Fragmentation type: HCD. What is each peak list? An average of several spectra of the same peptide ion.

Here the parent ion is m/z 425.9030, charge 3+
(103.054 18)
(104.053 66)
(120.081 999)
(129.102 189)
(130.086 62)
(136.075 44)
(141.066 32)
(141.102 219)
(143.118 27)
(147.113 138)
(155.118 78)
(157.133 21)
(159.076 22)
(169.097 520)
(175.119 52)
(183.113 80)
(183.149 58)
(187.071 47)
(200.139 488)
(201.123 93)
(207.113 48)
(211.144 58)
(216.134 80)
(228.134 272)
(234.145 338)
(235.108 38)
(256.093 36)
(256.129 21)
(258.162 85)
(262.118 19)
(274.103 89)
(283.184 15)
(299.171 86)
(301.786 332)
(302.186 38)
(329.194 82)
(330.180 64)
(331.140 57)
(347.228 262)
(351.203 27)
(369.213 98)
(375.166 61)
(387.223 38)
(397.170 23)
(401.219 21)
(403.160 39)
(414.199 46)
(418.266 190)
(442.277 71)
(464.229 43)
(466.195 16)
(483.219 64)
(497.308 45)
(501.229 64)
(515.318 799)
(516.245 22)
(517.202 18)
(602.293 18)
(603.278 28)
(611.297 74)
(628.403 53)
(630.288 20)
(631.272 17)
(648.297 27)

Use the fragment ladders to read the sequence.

Precursor m/z 425.9030, charge 3+, neutral mass 1274.687 Da.

y series, reading in from the C-terminus, initial value water plus a proton (19.018):
y1 147.113: +128.095 = K
y2 234.145: +87.032 = S
y3 347.228: +113.083 = L/I
y4 418.266: +71.038 = A
y5 515.318: +97.052 = P
y6 628.403: +113.085 = L/I
How far from the last y ion to MH+? 647.29 = an unassigned stretch

The b series is read from the N-terminus and starts from a proton (1.007):
b2 228.134: +227.127 = a gap that could be A + R, or L/I + N, or Q + V
b3 299.171: +71.037 = A
b4 414.199: +115.028 = D
b5 501.229: +87.030 = S
b6 648.297: +147.068 = F

Partial sequence: <227.127>ADSFLPALSK. Mass does not tell L from I, so L stands for either.

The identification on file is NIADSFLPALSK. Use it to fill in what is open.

227.127 = NI (calculated 227.127)
Total: 1274.687 Da calculated, 1274.687 Da from the precursor.

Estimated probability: 99%
Peak assignments:
147.113,y1
234.145,y2
347.228,y3
418.266,y4
515.318,y5
258.162,y5^2
628.403,y6
228.134,b2
299.171,b3
414.199,b4
501.229,b5
648.297,b6
129.102,y1-H2O
130.086,y1-NH3
216.134,y2-H2O
201.123,y4-NH3^2
497.308,y5-H2O
397.170,b4-NH3
483.219,b5-H2O
630.288,b6-H2O
631.272,b6-NH3
200.139,a2
141.102,int(PA-CO)
159.076,int(AD-CO)
169.097,int(PA)
183.149,int(LP-CO)
187.071,int(AD)
207.113,int(SF-CO)
211.144,int(LP)
235.108,int(SF)
256.093,int(ADS-H2O)
274.103,int(ADS)
369.213,int(PALS)
120.081,immonium F